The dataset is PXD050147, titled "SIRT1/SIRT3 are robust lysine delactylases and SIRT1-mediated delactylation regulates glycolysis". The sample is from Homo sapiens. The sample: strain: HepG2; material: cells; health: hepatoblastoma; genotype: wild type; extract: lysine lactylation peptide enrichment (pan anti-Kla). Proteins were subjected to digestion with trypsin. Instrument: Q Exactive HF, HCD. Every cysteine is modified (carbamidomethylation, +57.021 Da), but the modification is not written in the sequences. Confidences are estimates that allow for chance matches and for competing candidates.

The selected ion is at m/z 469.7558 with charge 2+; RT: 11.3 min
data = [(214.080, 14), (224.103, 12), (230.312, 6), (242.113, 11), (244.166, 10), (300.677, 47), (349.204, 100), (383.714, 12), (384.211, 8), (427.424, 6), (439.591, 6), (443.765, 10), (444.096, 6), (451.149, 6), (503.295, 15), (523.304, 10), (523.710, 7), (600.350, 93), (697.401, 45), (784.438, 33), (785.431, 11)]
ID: GPSPPGAK[Lactyl]R (confidence 90%)
Calculated mass: 937.4981 Da; Error: -1.2 ppm; Protein match: ATPase WRNIP1 (WRNIP1, Q96S55); Observed mass: 937.497 Da; Order not shown by the fragments: G1-P2, G6-R9
Peaks accounted for:
224.10  b3-H2O
242.11  b3
300.68  y5(2+)
349.20  y6(2+)
383.71  y7-H2O(2+)
384.21  y7-NH3(2+)
503.30  y4
600.35  y5
697.40  y6
784.44  y7